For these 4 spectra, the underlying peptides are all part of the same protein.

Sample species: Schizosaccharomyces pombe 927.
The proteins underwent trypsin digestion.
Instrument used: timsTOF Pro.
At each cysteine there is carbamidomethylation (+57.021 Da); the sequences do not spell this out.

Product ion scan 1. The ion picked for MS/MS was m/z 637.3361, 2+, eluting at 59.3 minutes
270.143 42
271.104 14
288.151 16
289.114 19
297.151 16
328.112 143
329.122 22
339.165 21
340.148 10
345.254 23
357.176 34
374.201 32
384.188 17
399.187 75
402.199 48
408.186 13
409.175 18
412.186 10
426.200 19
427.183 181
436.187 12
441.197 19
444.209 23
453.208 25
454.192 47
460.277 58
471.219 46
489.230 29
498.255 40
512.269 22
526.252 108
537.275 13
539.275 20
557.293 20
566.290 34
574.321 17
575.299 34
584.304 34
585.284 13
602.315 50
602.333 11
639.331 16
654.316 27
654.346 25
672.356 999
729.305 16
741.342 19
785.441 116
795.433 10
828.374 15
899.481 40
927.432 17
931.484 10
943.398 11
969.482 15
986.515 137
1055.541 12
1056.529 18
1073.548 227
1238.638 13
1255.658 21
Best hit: SLSSNIPN[Deamidated]DVVK, 95%
Identified fragments: b3-H2O = 270.143, internal-SSN-H2O = 271.104, internal-SSN = 289.114, internal-PN[Deamidated]D = 328.112, y3 = 345.254, b4-H2O = 357.176, internal-LSSN = 402.199, internal-PN[Deamidated]DV = 427.183, internal-IPN[Deamidated]D = 441.197, y4 = 460.277, b5-H2O = 471.219, b5 = 489.230, internal-PN[Deamidated]DVV = 526.252, y10^2+ = 537.275, y5-H2O = 557.293, a6 = 574.321, y5 = 575.299, b6-H2O = 584.304, b6-NH3 = 585.284, b6 = 602.315, y6-H2O = 654.346, y6 = 672.356, y7 = 785.441, y8 = 899.481, y9-NH3 = 969.482, y9 = 986.515, y10-H2O = 1055.541, y10-NH3 = 1056.529, y10 = 1073.548

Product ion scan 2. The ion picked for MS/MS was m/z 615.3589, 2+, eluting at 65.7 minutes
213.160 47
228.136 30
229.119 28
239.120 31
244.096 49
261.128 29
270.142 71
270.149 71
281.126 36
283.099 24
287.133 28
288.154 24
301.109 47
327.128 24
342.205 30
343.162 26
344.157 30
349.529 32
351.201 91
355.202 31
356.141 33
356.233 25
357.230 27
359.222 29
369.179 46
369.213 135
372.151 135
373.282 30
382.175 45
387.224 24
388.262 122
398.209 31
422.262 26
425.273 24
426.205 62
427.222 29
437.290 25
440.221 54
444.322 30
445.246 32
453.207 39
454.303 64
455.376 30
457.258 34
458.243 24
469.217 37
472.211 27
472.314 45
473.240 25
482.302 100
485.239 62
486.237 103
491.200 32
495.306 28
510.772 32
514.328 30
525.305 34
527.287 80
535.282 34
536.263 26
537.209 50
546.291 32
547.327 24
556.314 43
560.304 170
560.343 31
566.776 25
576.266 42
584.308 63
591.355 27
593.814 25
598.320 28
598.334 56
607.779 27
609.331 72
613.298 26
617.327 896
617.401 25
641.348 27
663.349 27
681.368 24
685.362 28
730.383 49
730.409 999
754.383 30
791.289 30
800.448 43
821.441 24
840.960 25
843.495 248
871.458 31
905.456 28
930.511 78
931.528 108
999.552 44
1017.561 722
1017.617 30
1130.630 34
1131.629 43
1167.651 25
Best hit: VLSSILGGDAAVK, 99%
Identified fragments: b2 = 213.160, internal-LGG = 228.136, internal-LSS = 288.154, internal-LGGD = 343.162, b4-H2O = 369.213, b4 = 387.224, y10-NH3^2+ = 457.258, b5-H2O = 482.302, y6 = 560.304, y7 = 617.327, y8 = 730.409, y9 = 843.495, y11-H2O = 999.552, y11 = 1017.561, y12 = 1130.630, y12 iso1 = 1131.629

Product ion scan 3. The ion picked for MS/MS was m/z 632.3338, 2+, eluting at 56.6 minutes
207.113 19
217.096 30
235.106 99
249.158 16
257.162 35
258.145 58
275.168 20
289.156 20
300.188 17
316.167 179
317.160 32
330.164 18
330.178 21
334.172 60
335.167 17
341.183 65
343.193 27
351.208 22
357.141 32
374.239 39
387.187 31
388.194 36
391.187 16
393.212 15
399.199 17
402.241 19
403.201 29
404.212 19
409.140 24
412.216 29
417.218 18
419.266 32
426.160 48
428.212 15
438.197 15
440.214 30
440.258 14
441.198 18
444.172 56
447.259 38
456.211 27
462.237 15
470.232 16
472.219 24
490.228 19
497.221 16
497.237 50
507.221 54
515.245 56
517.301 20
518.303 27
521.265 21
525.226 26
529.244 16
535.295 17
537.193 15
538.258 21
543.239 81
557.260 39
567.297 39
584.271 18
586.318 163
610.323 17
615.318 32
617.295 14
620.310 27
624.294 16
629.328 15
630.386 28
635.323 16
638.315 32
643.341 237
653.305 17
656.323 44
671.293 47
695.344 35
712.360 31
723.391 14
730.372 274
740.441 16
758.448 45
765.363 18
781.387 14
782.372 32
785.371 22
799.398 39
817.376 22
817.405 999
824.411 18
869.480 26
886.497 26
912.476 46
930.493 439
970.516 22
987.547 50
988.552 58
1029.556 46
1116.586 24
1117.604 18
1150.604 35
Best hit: FSVISSGPDVQK, 99%
Identified fragments: a2 = 207.113, b2-H2O = 217.096, b2 = 235.106, y2-H2O = 257.162, y2-NH3 = 258.145, y2 = 275.168, b3-H2O = 316.167, b3 = 334.172, internal-SGPD = 357.141, y3 = 374.239, a4 = 419.266, internal-PDVQ = 440.214, b4 = 447.259, y5 = 586.318, y6 = 643.341, y7-H2O = 712.360, y7 = 730.372, y8-H2O = 799.398, y8 = 817.405, y9-H2O = 912.476, y9 = 930.493, y10 = 1029.556, y11 = 1116.586

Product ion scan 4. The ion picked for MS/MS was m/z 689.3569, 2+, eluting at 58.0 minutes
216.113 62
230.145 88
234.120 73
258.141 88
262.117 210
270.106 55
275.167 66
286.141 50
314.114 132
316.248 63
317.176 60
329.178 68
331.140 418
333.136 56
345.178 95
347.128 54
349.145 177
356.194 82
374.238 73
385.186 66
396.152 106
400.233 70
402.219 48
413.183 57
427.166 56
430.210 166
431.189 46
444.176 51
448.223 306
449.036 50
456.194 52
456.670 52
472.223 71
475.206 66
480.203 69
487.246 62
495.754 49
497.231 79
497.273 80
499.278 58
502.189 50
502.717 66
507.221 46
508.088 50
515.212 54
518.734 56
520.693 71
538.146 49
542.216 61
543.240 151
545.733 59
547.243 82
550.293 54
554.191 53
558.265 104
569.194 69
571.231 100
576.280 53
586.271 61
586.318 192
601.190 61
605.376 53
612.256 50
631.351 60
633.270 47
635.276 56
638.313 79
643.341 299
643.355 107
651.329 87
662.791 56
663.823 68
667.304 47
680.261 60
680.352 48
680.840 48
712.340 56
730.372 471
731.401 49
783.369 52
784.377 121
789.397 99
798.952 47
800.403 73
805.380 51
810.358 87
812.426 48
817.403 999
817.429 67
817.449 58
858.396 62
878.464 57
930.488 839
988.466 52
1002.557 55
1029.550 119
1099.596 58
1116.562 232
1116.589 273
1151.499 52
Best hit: NFSVISSGPDVQK, 99%
Identified fragments: a2 = 234.120, y2-NH3 = 258.141, b2 = 262.117, internal-GPD = 270.106, y2 = 275.167, b3-H2O = 331.140, internal-ISSG = 345.178, b3 = 349.145, y3 = 374.238, b4-H2O = 430.210, b4-NH3 = 431.189, b4 = 448.223, y11-NH3^2+ = 550.293, y5 = 586.318, y6 = 643.341, precursor-H2O^2+ = 680.352, precursor-NH3^2+ = 680.840, y7 = 730.372, y8 = 817.403, y9 = 930.488, y10 = 1029.550, y11 = 1116.589

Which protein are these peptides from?
Cytochrome b-c1 complex subunit 2, mitochondrial (qcr2, P78761).

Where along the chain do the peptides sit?
NFSVISSGPDVQK (198-210), FSVISSGPDVQK (199-210), VLSSILGGDAAVK (265-277), SLSSNIPNDVVK (337-348).

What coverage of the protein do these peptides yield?
38 out of 426 residues (9%).